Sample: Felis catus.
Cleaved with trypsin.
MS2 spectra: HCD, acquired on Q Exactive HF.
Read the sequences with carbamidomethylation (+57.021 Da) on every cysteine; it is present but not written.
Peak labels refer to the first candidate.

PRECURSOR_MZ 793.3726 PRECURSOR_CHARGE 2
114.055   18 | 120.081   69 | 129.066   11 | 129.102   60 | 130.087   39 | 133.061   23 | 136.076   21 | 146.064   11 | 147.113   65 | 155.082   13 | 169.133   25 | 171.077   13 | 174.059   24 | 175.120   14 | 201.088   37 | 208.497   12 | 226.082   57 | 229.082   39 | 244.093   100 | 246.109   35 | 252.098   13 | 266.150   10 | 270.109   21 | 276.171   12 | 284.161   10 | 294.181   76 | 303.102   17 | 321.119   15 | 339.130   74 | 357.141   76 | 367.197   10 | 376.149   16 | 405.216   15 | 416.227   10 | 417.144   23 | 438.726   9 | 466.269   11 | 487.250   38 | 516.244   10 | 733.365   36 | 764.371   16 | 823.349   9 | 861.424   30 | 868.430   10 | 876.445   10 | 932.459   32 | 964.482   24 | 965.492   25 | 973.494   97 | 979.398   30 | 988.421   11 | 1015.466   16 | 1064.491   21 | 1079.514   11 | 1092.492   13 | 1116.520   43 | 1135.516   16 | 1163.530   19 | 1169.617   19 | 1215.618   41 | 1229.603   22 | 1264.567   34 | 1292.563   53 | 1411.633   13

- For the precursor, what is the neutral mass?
  From (m/z − 1.00728) × 2 we get 1584.731 Da.

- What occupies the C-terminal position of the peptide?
  Arginine, i.e. R.

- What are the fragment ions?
  136.08 -> immonium Y, 146.06 -> a1, 174.06 -> b1, 175.12 -> y1, 303.10 -> b2, 417.14 -> b3, 438.73 -> y7++, 487.25 -> y8++, 876.45 -> y7, 973.49 -> y8, 1169.62 -> y10, 1411.63 -> b12

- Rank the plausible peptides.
  [Acetyl]-MENPVPPCALYPR, secure

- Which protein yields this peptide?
  BTB domain-containing protein (KBTBD11, A0ABI7VX12), residues 1 to 13.